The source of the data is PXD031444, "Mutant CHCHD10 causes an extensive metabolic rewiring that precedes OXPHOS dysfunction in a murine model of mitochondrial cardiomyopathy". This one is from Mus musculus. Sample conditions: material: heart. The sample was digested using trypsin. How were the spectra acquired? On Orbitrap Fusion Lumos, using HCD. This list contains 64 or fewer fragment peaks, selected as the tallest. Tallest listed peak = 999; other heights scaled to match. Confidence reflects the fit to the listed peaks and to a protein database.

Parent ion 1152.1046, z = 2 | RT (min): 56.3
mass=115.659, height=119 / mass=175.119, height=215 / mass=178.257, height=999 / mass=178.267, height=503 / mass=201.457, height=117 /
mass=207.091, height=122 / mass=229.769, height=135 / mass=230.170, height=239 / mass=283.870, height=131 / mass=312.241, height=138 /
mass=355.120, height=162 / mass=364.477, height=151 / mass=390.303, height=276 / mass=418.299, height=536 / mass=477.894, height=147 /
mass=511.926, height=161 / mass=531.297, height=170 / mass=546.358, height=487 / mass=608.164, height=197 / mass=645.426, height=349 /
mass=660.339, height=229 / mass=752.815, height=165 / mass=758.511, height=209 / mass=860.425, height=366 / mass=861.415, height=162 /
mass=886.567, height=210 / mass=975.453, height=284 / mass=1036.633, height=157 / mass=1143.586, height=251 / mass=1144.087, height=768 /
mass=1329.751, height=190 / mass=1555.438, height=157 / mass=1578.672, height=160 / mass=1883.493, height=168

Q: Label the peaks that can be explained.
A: y1 +R (175.119), y4 +RAE (531.297), y5 +E (660.339), y7 +AE (860.425), y8 +D (975.453), b1 +(tmtpro)-I (418.299), b2 +Q (546.358), b3 +V (645.426), b4 +L (758.511), b5 +Q (886.567), a1 (390.303), parent-17^2 (1143.586)

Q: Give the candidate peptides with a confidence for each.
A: (tmtpro)-IQVLQQQADDAEERAER
Estimated confidence: confident

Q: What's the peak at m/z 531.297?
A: Peak m/z 531.297 -> y4: the last 4 residues (RAER), charge 1+.